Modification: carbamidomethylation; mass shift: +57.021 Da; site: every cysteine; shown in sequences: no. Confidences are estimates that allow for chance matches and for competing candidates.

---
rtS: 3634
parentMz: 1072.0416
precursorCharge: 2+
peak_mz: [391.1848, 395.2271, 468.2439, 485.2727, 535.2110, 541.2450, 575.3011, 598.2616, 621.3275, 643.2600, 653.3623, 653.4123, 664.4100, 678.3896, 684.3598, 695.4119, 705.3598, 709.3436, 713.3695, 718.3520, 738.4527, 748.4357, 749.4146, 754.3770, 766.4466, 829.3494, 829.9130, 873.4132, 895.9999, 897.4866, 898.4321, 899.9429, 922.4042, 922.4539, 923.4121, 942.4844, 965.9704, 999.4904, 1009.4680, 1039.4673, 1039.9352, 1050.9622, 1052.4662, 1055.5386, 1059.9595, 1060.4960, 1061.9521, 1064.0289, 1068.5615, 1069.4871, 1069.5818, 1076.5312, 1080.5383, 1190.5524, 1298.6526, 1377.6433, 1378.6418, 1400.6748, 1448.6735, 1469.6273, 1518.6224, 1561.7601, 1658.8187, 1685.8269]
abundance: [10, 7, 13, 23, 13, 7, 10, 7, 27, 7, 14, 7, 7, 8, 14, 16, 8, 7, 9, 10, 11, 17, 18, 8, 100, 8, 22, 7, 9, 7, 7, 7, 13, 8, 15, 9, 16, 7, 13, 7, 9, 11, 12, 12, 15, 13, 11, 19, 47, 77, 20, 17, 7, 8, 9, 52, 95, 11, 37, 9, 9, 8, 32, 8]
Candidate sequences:
1. VLSANPLAPLNIECLM(+15.99)DEK	good
Chemical formula: C92H155N23O31S2
Precursor mass error: -0.7 ppm
Explained intensity: 36%
Cleavages seen: 7 of 18
Observed mass: 2142.069 Da
Order not fixed by the main ion series: V1-L2, A4-N5, P9-M16, D17-K19
Fragment matches:
y3: 391.1848
b5-NH3: 468.2439
b5: 485.2727
b7-NH3: 678.3896
b7: 695.4119
a8: 738.4527
b8-H2O: 748.4357
b8-NH3: 749.4146
b8: 766.4466
y14++: 829.9130
y16++: 922.4539
y17++: 965.9704
y11: 1377.6433
y12: 1448.6735
y13: 1561.7601
y14: 1658.8187

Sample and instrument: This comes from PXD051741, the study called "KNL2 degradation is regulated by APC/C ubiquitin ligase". The biological source of the sample is Arabidopsis thaliana. Cleavage enzyme: trypsin. Mass spectrometer used: maXis.